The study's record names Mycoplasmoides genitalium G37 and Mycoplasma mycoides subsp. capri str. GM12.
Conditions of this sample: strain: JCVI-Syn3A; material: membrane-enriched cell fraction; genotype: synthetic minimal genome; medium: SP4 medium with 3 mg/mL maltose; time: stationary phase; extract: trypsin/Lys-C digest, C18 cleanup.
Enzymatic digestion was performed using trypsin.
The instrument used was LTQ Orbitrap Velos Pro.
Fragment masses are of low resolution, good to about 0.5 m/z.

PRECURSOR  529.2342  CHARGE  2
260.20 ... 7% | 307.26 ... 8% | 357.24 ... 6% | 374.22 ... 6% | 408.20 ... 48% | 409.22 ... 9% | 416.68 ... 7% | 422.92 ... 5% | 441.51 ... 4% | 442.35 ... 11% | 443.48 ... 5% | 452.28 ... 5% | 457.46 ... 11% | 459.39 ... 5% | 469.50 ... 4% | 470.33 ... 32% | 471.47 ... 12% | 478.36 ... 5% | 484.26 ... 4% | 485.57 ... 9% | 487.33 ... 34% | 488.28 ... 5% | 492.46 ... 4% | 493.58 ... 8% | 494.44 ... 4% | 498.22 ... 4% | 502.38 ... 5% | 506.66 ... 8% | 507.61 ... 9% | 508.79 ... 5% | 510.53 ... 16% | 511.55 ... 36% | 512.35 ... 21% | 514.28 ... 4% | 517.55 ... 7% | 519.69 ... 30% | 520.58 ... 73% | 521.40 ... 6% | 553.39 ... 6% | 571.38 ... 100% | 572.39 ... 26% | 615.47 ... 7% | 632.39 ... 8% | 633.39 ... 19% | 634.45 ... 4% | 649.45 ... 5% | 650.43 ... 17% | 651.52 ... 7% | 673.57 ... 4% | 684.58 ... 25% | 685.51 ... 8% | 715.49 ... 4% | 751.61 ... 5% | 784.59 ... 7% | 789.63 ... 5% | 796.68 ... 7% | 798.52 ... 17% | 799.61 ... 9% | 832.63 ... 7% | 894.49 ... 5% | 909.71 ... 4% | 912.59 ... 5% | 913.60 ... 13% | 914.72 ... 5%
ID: SGDNLYTC[Carbamidomethyl]K
P(correct): 0.99
Other contenders: none close
Modifications: carbamidomethylation on C8; Chemical formula: C43H68N12O17S; Calculated monoisotopic mass: 1056.4546 Da; Share of listed intensity explained: 65%; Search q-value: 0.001; Cleavage: one end was not made by the enzyme; Residues the ladder does not order: S1-G2, C8-K9
Peak assignments:
260.20,b3
307.26,y2
357.24,b4-NH3
374.22,b4
408.20,y3
409.22,y3 M+1
457.46,y7^2
459.39,a5
470.33,b5-NH3
471.47,b5-NH3 M+1
487.33,b5
488.28,b5 M+1
520.58,prec-H2O^2
553.39,y4-H2O
571.38,y4
572.39,y4 M+1
632.39,b6-H2O
633.39,b6-NH3
634.45,b6-NH3 M+1
650.43,b6
651.52,b6 M+1
684.58,y5
685.51,y5 M+1
798.52,y6
799.61,y6 M+1
894.49,b8-NH3
913.60,y7
914.72,y7 M+1